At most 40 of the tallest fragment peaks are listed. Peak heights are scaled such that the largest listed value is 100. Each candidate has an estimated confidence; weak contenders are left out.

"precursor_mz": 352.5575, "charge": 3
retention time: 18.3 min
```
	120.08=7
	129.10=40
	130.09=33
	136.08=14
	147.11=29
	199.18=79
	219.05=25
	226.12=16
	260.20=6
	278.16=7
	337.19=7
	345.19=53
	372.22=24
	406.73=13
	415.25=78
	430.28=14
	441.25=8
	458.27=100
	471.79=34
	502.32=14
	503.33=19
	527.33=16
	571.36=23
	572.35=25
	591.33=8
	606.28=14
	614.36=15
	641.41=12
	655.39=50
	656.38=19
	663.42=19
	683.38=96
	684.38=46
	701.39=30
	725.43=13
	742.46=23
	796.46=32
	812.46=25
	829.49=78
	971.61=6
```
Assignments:
129.10 → y1-H2O
130.09 → y1-NH3
147.11 → y1
199.18 → a2
345.19 → internal-STR
372.22 → y3
406.73 → y7-NH3 2+
458.27 → internal-ISTR
471.79 → y8 2+
571.36 → b5
641.41 → y5
725.43 → y6-NH3
742.46 → y6
812.46 → y7-NH3
829.49 → y7
Interpretation: LISTRLPQK
Match confidence: high, 99%
Calculated mass: 1054.6499 Da
Mass error: +0.7 ppm
Share of listed intensity explained: 49%
Bonds covered: 7 of 8
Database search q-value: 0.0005
Protein's organism: Spironucleus salmonicida
Neutral mass: 1054.651 Da

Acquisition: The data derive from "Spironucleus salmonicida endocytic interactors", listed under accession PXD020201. Sample source (organism): Spironucleus salmonicida. Conditions of this sample: extract: native anti-HA co-immunoprecipitation eluate. The enzyme used for digestion was trypsin. Instrument = Orbitrap Fusion Lumos.